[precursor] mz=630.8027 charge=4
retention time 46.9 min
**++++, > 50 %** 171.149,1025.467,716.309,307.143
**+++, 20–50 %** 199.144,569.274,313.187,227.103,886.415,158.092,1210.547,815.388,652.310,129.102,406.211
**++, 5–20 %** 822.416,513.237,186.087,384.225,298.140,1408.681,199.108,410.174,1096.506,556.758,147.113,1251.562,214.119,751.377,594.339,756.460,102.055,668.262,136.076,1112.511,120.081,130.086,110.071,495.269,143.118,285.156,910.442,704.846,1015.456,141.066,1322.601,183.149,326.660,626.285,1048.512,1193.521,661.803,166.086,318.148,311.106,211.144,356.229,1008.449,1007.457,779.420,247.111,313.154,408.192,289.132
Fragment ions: 147.113 y1, 307.143 y2, 406.211 y3, 569.274 y4, 716.309 y5, 408.192 y6 2+, 886.415 y7, 1015.456 y8, 1112.511 y9, 556.758 y9 2+, 199.144 b2, 313.187 b3, 384.225 b4, 1408.681 b13, 704.846 b13 2+, 129.102 y1-H2O, 130.086 y1-NH3, 289.132 y2-H2O, 652.310 y5-CH4SO, 751.377 y6-CH4SO, 822.416 y7-CH4SO, 1048.512 y9-CH4SO, 171.149 a2, 356.229 a4, 158.092 internal NA-CO, 183.149 internal PI-CO, 186.087 internal NA, 199.108 internal PE-CO, 211.144 internal PI, 214.119 internal VN, 227.103 internal PE, 247.111 internal VM[Oxidation], 285.156 internal VNA, 298.140 internal PEA, 311.106 internal M[Oxidation]Y, 318.148 internal AVM[Oxidation], 410.174 internal VM[Oxidation]Y, 495.269 internal PIFH, 594.339 internal PIFHV, 102.055 immonium E, 110.071 immonium H, 120.081 immonium F, 136.076 immonium Y
Candidates:
- VVNAPIFHVNSDDPEAVM[Oxidation]YVC[Carbamidomethyl]K, 0.99
Molecular formula: C111H170N28O35S2 | Mass error: -0.3 ppm | Explained intensity: 76% | Bonds covered: 12 of 21 | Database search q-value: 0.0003 | From protein: 2-oxoglutarate dehydrogenase complex component E1 (OGDH, Q02218) | Location: 467-488 | Taxon: Homo sapiens

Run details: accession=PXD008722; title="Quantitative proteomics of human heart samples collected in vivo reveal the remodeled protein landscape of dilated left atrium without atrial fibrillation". The sample comes from Homo sapiens. The proteins were cleaved with trypsin. Instrument used: Q Exactive. Fragmentation used: HCD.